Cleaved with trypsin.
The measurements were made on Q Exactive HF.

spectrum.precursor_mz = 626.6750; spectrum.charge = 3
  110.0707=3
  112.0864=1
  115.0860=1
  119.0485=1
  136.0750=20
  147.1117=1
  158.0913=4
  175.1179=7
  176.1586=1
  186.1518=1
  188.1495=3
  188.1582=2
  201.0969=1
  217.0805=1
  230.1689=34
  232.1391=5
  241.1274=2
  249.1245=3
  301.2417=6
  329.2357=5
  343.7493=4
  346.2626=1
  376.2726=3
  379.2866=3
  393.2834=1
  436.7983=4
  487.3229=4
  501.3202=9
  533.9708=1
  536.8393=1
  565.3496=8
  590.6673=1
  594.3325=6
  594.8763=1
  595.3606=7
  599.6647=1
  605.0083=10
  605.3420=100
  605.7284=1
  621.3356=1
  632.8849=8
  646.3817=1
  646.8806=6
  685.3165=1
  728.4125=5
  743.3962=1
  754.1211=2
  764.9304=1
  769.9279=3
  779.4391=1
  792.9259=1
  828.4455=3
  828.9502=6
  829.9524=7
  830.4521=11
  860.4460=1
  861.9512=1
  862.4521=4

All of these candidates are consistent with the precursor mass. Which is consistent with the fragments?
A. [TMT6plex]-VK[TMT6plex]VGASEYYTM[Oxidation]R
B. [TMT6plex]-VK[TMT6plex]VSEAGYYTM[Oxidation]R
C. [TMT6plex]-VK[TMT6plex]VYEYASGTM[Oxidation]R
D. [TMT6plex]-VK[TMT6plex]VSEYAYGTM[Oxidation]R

B, [TMT6plex]-VK[TMT6plex]VSEAGYYTM[Oxidation]R.

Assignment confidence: confident
Fragment assignments:
R-17 immonium	112.0864
Y immonium	136.0750
y1-17	158.0913
y1	175.1179
cleaved tag	230.1689
a1	301.2417
b1	329.2357
b2(2+)	343.7493
b3(2+)	393.2834
b4(2+)	436.7983
b5(2+)	501.3202
b6(2+)	536.8393
b7(2+)	565.3496
p-64(3+)	605.3420
b8(2+)	646.8806
b9(2+)	728.4125
b10-18(2+)	769.9279